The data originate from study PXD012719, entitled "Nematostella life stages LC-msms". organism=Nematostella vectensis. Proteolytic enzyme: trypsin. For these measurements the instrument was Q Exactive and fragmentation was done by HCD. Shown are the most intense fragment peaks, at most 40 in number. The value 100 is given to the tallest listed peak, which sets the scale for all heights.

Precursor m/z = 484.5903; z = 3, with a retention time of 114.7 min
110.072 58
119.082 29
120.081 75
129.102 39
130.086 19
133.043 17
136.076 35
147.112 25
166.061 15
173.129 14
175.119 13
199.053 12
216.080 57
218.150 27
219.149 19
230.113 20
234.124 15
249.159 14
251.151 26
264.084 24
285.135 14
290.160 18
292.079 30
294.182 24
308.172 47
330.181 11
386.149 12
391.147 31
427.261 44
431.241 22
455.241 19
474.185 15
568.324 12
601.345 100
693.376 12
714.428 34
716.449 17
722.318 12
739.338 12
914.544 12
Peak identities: 147.112 = y1+ +K; 294.182 = y2+ +F; 431.241 = y3+ +H; 601.345 = y5+ +GL; 714.428 = y6+ +I; 914.544 = y8+ +SL; 292.079 = b2+ +C[Carbamidomethyl]M; 391.147 = b3+ +V; 129.102 = y1-H2O+; 130.086 = y1-NH3+; 133.043 = a1+; 264.084 = a2+; 251.151 = int(LH); 285.135 = int(HF); 308.172 = int(GLH); 455.241 = int(GLHF); 110.072 = imm(H); 120.081 = imm(F)
Assignment: C[Carbamidomethyl]MVFSLIGLHFK (confidence 99%)
Precursor mass error: +1.8 ppm
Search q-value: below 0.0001